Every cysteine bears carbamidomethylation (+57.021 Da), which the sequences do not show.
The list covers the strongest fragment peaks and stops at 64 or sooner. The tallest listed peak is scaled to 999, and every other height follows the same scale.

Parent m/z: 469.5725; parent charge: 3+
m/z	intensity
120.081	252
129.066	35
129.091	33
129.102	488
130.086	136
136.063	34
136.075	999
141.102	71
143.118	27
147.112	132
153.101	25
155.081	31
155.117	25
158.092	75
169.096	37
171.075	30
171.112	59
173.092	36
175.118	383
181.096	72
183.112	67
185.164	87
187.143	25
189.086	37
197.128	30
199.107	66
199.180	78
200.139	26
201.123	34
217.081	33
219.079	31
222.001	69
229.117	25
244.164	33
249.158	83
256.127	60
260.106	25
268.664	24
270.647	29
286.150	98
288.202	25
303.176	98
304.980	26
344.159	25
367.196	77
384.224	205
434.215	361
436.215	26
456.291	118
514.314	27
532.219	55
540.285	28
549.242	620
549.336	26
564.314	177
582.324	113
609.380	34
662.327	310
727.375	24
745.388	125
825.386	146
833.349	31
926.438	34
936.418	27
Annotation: 175.118 y1, 303.176 y2, 434.215 y3, 549.242 y4, 662.327 y5, 825.386 y6, 926.438 y7, 384.224 b4, 582.324 b6, 745.388 b7, 158.092 y1-NH3, 286.150 y2-NH3, 532.219 y4-NH3, 199.107 b2-NH3, 367.196 b4-NH3, 564.314 b6-H2O, 727.375 b7-H2O, 141.102 internal PA-CO, 169.096 internal PA, 201.123 internal LD-CO, 229.117 internal LD, 256.127 internal SPA, 260.106 internal MQ, 136.075 immonium Y
Best match: KSPAPTYLDMQR - near certain
Modified residues: none; Formula: C61H99N17O19S; Monoisotopic mass: 1405.7024 Da; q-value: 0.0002; Protein's organism: Mus musculus; Measured neutral mass: 1405.696 Da

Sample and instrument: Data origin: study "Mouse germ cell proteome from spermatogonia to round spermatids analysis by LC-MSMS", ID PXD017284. The biological source of the sample is Mus musculus. Experimental condition: material: male germ cells; fraction: fraction 3. Proteolysis was carried out with trypsin. Data were collected with HCD fragmentation on Q Exactive HF.